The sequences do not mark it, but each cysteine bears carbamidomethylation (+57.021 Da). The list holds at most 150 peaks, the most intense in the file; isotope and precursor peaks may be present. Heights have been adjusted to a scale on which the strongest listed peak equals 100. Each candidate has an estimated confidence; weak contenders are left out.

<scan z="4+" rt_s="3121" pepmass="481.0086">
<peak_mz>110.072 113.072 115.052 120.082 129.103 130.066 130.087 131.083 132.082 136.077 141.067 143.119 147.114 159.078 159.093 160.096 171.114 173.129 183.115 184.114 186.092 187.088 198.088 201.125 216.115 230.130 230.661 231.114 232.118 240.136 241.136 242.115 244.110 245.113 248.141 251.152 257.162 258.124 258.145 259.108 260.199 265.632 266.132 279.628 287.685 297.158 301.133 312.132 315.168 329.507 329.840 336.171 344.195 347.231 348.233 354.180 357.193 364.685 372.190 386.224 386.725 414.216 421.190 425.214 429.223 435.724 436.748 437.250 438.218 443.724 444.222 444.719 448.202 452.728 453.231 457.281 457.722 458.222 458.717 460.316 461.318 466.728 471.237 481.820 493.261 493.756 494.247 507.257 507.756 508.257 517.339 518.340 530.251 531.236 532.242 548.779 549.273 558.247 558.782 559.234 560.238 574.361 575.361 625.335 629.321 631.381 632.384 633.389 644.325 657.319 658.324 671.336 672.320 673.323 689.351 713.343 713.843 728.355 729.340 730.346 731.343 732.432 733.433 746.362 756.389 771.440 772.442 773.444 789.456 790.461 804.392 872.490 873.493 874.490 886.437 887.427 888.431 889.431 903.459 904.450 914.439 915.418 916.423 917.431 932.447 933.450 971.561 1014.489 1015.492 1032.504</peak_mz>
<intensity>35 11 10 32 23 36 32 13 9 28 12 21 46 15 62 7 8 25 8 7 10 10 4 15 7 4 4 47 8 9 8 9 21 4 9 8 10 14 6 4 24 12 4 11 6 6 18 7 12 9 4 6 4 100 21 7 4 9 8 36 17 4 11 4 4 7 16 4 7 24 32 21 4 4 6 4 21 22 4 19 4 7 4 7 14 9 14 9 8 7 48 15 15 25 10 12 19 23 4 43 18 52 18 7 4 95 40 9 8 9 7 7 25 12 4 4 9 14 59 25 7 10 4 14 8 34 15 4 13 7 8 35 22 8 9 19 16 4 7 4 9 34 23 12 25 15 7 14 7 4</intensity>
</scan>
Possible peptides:
#1 QFYHLGWVTGTGGGISLK, 99%
Mods: none; Formula: C90H133N23O24; Theoretical neutral mass: 1919.9894 Da; Error: +8.3 ppm; Intensity explained: 74%; Backbone bonds with an ion: 12 of 17; Protein's organism: Homo sapiens
Assignments: y1 +K at 147.114; y2 +L at 260.199; y3 +S at 347.231; y4 +I at 460.316; y4^2 at 230.661; y5 +G at 517.339; y6 +G at 574.361; y6^2 at 287.685; y7 +G at 631.381; y8 +T at 732.432; y9 +G at 789.456; b5 at 689.351; b6 +G at 746.362; b7 +W at 932.447; b7^2 at 466.728; y1-18 at 129.103; y1-17 at 130.087; y9-18 at 771.440; y9-18^2 at 386.224; y10-18 at 872.490; y10-18^2 at 436.748; y11-18 at 971.561; b2-18 at 258.124; b2-17 at 259.108; b3-18 at 421.190; b4-18 at 558.247; b4-17 at 559.234; b4-18^2 at 279.628; b5-18 at 671.336; b5-17 at 672.320; b5-18^2 at 336.171; b6-18 at 728.355; b6-17 at 729.340; b6-18^2 at 364.685; b7-18 at 914.439; b7-17 at 915.418; b7-18^2 at 457.722; b8-17 at 1014.489; b8-18^2 at 507.257; a2 at 248.141; a7 at 904.450; int. GG at 115.052; int. TG-28 at 131.083; int. TG-18 at 141.067; int. LG-28 at 143.119; int. TG at 159.078; int. LG at 171.114; int. VT-28 at 173.129; int. VT-18 at 183.115; int. VT at 201.125; int. GW-28 at 216.115; int. VTG-18 at 240.136; int. GW at 244.110; int. HL at 251.152; int. VTG at 258.145; int. YH at 301.133; int. GGIS at 315.168; int. LGW at 357.193; int. YHL at 414.216; int. FYH at 448.202; int. YHLG at 471.237; imm H at 110.072; imm F at 120.082; imm Y at 136.077; imm W at 159.093; imm W 13C at 160.096; int. GW 13C at 245.113; y3 13C at 348.233; y9-18^2 13C at 386.725; y10-18^2 13C at 437.250; b7-18^2 13C at 458.222; y4 13C at 461.318; b8-18^2 13C at 507.756; b8-18^2 13C2 at 508.257; y5 13C at 518.340; b4-17 13C at 560.238; y6 13C at 575.361; y7 13C at 632.384; y7 13C2 at 633.389; b5-17 13C at 673.323; b6-17 13C at 730.346; b6-17 13C2 at 731.343; y8 13C at 733.433; y9-18 13C at 772.442; y9-18 13C2 at 773.444; y9 13C at 790.461; y10-18 13C at 873.493; y10-18 13C2 at 874.490; b7-17 13C at 916.423; b7-17 13C2 at 917.431; b7 13C at 933.450; b8-17 13C at 1015.492

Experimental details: The sample analysed here came from Homo sapiens. The digestion used trypsin. Which fragmentation method? HCD.